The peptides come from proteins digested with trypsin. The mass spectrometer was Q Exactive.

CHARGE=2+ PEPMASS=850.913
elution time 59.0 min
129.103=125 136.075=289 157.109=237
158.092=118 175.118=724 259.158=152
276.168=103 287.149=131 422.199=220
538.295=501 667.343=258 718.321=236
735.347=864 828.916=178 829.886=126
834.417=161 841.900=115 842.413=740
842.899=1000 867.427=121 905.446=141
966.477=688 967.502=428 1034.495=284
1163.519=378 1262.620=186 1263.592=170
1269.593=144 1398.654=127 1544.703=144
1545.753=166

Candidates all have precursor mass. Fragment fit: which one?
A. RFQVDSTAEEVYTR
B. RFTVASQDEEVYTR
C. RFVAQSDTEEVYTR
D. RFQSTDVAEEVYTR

Best fit: D

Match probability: 99%
Ion assignments: 735.347 b6 | 842.413 p-NH3 2+ | 175.118 y1 | 966.477 y8 | 538.295 y4 | 1163.519 b10 | 136.075 imm Y | 1034.495 b9 | 667.343 y5 | 157.109 y1-H2O | 718.321 b6-NH3 | 422.199 y3-NH3 | 1262.620 b11 | 834.417 b7 | 1269.593 y11 | 1544.703 y13 | 905.446 b8 | 287.149 b2-NH3 | 867.427 y7 | 158.092 y1-NH3 | 841.900 p-H2O 2+ | 276.168 y2